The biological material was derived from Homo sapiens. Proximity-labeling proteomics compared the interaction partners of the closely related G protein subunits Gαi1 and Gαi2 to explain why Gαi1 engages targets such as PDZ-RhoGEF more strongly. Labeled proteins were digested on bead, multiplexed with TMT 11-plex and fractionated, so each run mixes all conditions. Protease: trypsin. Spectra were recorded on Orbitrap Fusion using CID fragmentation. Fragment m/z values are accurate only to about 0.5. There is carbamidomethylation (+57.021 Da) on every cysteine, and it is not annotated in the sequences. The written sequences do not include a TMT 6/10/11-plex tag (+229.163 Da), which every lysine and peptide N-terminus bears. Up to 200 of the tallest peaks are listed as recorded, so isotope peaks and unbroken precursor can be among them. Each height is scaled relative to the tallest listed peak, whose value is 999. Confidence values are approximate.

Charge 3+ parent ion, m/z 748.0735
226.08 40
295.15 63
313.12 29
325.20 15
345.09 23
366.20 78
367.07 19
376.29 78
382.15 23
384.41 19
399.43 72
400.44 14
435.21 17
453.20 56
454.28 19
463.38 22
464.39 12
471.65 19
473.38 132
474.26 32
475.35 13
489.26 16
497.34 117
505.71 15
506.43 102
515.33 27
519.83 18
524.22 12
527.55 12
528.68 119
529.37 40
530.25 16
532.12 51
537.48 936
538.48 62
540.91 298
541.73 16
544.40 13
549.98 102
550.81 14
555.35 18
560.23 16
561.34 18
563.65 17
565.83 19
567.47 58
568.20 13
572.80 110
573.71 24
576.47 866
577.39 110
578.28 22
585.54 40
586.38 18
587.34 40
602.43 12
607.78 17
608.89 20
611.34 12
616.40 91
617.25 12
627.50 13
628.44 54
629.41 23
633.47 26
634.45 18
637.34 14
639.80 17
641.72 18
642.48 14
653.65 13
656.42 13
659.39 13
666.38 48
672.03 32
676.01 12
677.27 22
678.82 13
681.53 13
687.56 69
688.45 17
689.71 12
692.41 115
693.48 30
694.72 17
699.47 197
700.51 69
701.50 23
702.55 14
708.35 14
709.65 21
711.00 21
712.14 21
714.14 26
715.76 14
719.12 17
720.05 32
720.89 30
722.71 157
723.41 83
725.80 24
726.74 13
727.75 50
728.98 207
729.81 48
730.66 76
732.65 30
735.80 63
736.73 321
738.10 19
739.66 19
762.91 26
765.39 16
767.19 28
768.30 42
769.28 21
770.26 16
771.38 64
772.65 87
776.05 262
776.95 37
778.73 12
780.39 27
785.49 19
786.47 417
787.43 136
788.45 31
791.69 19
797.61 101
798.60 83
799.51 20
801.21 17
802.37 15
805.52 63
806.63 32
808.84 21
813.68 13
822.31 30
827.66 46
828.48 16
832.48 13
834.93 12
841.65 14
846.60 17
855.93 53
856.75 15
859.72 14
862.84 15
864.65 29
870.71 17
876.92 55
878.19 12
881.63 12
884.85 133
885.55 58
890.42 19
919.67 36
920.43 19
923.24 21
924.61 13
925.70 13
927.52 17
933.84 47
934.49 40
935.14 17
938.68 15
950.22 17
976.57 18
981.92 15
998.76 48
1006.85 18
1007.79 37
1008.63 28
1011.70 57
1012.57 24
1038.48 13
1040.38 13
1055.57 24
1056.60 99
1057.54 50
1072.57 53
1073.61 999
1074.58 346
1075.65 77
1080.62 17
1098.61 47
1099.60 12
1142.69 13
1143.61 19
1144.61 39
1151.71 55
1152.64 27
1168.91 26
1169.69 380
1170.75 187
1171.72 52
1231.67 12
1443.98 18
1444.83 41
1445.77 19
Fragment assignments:
y1+: 376.29
y2+: 463.38
y3+: 577.39
y4+: 692.41
y5+: 805.52
y6+: 919.67
y8+: 1073.61
y8++: 537.48
y9+: 1144.61
y9++: 572.80
y10++: 616.40
y12++: 728.98
y13++: 772.65
y15++: 864.65
b3+: 515.33
b4+: 628.44
b5+: 699.47
b6+: 786.47
b8+: 1011.70
b8++: 506.43
b9+: 1098.61
b9++: 549.98
b10+: 1169.69
b14++: 776.05
y8-H2O+: 1055.57
y8-NH3+: 1056.60
b3-H2O+: 497.34
b9-H2O++: 540.91
b10-H2O+: 1151.71
b10-H2O++: 576.47
y3+ isotope: 578.28
b4+ isotope: 629.41
y4+ isotope: 693.48
b5+ isotope: 700.51
b6+ isotope: 787.43
y5+ isotope: 806.63
b8+ isotope: 1012.57
y8-NH3+ isotope: 1057.54
y8+ isotope: 1074.58
b9+ isotope: 1099.60
b10+ isotope: 1170.75
Best candidate: N[+0.9840]GILASPQSAPGNLDNSK - 95%
PTMs: deamidation on N1 | Chemical formula: C90[13C]8H162N24[15N]2O33 | Intensity explained: 58% | Bonds covered: 13 of 17 | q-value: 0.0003 | Measured neutral mass: 2241.199 Da